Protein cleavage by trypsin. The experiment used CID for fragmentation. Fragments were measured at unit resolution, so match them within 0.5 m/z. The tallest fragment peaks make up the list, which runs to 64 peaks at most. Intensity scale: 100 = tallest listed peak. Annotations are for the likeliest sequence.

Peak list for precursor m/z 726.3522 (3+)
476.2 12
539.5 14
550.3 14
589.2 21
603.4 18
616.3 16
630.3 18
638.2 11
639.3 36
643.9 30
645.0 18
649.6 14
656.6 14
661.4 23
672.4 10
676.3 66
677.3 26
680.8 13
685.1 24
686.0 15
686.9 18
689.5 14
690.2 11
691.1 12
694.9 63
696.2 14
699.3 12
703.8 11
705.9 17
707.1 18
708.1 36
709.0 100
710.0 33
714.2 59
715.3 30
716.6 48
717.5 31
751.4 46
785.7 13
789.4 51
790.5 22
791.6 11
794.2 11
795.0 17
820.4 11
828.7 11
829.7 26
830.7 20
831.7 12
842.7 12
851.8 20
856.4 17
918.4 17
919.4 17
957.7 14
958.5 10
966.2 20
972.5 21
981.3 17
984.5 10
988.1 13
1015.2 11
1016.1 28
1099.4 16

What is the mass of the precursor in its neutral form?
2176.035 Da; that is (m/z − 1.00728) times 3.

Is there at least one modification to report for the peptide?
Yes, it bears carbamidomethylation on C10.

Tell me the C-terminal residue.
Lysine, i.e. K.

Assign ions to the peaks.
y4	476.2
y5 +L	589.2
y6 +S	676.3
y7 +L	789.4
y8 +E	918.4
y11 2+ +DQC(cam)	661.4
y16 2+	981.3
b7	856.4
b9 +DQ	1099.4
b9 2+	550.3
b10 2+ +C(cam)	630.3
b11 2+ +E	694.9
b12 2+ +L	751.4
b13 2+ +S	795.0
b17 2+	1016.1
y6 iso1	677.3
y7 iso1	790.5

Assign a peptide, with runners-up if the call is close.
  TDIIHYLDQC(cam)ELSLDDVK | 0.99